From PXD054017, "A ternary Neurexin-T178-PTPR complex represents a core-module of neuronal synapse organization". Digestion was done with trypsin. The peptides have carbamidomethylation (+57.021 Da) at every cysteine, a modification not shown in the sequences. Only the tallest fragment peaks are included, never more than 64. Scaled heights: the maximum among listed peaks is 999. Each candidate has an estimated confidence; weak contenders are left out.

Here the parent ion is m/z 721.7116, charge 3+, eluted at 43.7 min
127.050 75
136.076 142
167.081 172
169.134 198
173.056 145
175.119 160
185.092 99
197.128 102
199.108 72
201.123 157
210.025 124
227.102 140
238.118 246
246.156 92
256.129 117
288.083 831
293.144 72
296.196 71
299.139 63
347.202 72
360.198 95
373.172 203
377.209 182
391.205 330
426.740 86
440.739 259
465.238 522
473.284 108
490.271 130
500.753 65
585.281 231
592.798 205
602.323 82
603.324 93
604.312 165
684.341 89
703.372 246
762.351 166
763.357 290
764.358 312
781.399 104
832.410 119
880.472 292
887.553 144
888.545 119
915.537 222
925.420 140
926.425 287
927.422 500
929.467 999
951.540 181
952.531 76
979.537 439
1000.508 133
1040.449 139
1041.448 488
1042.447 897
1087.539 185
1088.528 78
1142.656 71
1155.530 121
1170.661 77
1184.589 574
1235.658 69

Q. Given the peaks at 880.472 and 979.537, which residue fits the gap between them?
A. The residue matching the gap of 99.065 is valine (V), residue mass 99.068.

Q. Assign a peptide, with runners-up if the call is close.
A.
* SRPPM[Oxidation]PVVVPSAPEVQEATR (confidence 0.99)

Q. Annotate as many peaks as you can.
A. 175.119 y1; 238.118 PSA-H2O internal; 256.129 PSA internal; 293.144 b5^2; 296.196 PVV internal; 347.202 y3; 391.205 b7^2; 440.739 b8^2; 465.238 y8^2; 490.271 b9^2; 500.753 y9^2; 585.281 b5; 592.798 y11^2; 703.372 y6; 781.399 b7; 832.410 y7; 880.472 b8; 915.537 b9-CH4SO; 929.467 y8; 951.540 a9; 979.537 b9; 1000.508 y9; 1087.539 y10; 1170.661 b12-CH4SO; 1184.589 y11

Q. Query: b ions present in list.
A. b5, b7, b8 and b9.

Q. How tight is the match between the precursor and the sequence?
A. That is an error of -1.1 ppm, since the calculated m/z is 721.7124.

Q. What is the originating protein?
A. Neogenin (Neo1, P97603, Rattus norvegicus), residues 1324 to 1343.